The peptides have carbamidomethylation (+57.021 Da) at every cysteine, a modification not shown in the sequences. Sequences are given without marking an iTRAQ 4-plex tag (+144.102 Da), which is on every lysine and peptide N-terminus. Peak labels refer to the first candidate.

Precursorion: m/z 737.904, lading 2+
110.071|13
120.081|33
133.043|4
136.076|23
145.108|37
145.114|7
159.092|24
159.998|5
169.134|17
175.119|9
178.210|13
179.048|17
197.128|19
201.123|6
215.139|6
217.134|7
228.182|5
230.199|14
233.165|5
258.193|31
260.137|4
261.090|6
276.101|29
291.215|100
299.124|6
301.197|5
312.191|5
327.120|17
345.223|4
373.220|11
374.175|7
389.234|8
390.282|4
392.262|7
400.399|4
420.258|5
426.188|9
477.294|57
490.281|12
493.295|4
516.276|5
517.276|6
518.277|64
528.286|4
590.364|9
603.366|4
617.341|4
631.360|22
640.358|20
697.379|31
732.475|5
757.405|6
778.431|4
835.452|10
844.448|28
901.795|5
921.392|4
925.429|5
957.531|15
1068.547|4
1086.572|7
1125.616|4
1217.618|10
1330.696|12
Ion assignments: 291.215 [y1] | 477.294 [y2] | 640.358 [y3] | 697.379 [y4] | 844.448 [y5] | 957.531 [y6] | 1086.572 [y7] | 1217.618 [y8] | 258.193 [b1] | 389.234 [b2] | 518.277 [b3] | 631.360 [b4] | 778.431 [b5] | 835.452 [b6] | 230.199 [a1] | 490.281 [a3] | 603.366 [a4] | 261.090 [int ME] | 374.175 [int MEL] | 120.081 [imm F] | 136.076 [imm Y] | 159.092 [imm W] | 145.108 [cleaved tag]
Potential peptides:
  LMELFGYWK [99%]
Elemental formula: C67[13C]6H107N13[15N]2O15S | Calculated mass: 1473.7934 Da | Matched intensity: 64% | Bond coverage: 8 of 8 | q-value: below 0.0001 | Order taken from the database: none

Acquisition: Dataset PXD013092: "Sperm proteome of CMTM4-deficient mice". The sample was prepared from Mus musculus. Cleaved with trypsin. Spectra from Q Exactive.